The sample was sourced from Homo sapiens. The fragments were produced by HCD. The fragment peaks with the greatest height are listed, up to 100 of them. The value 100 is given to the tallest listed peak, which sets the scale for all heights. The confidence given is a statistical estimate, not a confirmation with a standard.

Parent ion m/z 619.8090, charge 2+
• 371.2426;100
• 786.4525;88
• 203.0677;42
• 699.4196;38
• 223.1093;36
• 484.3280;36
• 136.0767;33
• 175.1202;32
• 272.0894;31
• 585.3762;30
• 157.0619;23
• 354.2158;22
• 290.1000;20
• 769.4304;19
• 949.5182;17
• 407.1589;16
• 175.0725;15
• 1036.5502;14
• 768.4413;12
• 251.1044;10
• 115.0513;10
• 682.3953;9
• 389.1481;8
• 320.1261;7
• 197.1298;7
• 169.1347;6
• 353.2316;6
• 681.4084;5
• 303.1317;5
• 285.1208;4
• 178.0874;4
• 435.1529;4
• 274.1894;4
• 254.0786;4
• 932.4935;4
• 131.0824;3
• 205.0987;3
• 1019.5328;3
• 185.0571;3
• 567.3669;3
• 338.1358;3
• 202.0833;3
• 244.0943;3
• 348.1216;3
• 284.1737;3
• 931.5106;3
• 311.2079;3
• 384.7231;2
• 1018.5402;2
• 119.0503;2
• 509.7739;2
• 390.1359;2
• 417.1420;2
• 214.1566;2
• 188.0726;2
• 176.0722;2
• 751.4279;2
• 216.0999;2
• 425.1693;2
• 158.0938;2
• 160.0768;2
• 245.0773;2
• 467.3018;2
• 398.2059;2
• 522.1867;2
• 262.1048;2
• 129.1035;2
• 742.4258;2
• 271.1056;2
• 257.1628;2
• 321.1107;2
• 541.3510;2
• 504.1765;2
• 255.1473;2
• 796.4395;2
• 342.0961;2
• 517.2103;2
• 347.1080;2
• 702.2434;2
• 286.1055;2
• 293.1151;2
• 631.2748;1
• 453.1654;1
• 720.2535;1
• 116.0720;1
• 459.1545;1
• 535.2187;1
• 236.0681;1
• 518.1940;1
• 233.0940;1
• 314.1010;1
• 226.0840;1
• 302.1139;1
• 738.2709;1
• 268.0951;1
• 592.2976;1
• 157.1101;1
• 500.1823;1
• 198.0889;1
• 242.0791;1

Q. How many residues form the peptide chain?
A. Number of residues: 11.

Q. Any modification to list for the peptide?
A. Modifications to report: none.

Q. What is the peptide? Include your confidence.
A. SDSYSNTLPVR
Certainty: confident

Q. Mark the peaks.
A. immonium Y 136.0767; y1-H2O 157.1101; y1-NH3 158.0938; internal PV-CO 169.1347; a2 175.0725; y1 175.1202; b2-H2O 185.0571; internal PV 197.1298; internal NT-H2O 198.0889; internal SN 202.0833; b2 203.0677; internal NT 216.0999; internal SY-CO 223.1093; internal SY-H2O 233.0940; internal SY 251.1044; y2-NH3 257.1628; a3 262.1048; b3-H2O 272.0894; y2 274.1894; internal SNT-H2O 285.1208; b3 290.1000; internal SNT 303.1317; internal SYS-H2O 320.1261; internal SYS 338.1358; y3-H2O 353.2316; y3-NH3 354.2158; y3 371.2426; y7-H2O++ 384.7231; a4 425.1693; b4-H2O 435.1529; b4 453.1654; y4-NH3 467.3018; y4 484.3280; y9-H2O++ 509.7739; b5-H2O 522.1867; y5-H2O 567.3669; y5 585.3762; y6-H2O 681.4084; y6-NH3 682.3953; y6 699.4196; y7-H2O 768.4413; y7-NH3 769.4304; y7 786.4525; y8-H2O 931.5106; y8-NH3 932.4935; y8 949.5182; y9-H2O 1018.5402; y9 1036.5502

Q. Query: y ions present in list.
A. y1, y2, y3, y4, y5, y6, y7, y8 and y9.

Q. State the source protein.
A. BAR/IMD domain-containing adapter protein 2 (BAIAP2, Q9UQB8), residues 334 to 344.

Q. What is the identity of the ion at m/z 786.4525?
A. The m/z 786.4525 peak is y7, meaning the last 7 residues (SNTLPVR), charge 1+.

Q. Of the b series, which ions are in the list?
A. b2, b3 and b4.